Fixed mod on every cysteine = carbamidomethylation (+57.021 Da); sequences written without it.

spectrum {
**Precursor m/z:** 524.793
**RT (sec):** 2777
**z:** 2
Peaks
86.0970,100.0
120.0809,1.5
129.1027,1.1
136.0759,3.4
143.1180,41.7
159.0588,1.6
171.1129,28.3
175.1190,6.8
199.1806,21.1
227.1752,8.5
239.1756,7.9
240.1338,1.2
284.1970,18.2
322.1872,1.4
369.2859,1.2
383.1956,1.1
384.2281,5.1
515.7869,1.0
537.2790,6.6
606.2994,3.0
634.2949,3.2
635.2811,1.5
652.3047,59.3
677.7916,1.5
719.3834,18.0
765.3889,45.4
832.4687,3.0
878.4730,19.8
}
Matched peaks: 86.0970 imm L/I; 120.0809 imm F; 143.1180 a2; 171.1129 b2; 175.1190 y1; 199.1806 internal-LL-28; 227.1752 internal-LL; 284.1970 b3; 322.1872 y2; 383.1956 y6^2; 515.7869 precursor-18^2; 537.2790 y4; 634.2949 y5-18; 635.2811 y5-17; 652.3047 y5; 765.3889 y6; 878.4730 y7
Candidate: GLLLS(fo)NTFR (fairly confident, 90%)
PTMs: formylation on S5; Matched intensity: 89%; From protein: Phycobilisome rod-core linker polypeptide CpcG (cpcG, P73093); Organism: Synechocystis sp.; Neutral mass: 1047.571 Da

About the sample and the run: The sample was obtained from Synechocystis sp. PCC 6803 substr. GT-I. Sample details: strain: PCC 6803 substrain GT-I; material: cells; medium: BG-11; setting: turbidostat photobioreactor, artificial day-night light regime, 7% CO2. Proteins were subjected to digestion with trypsin. The mass spectrometer used was Q Exactive HF, with HCD as the fragmentation method.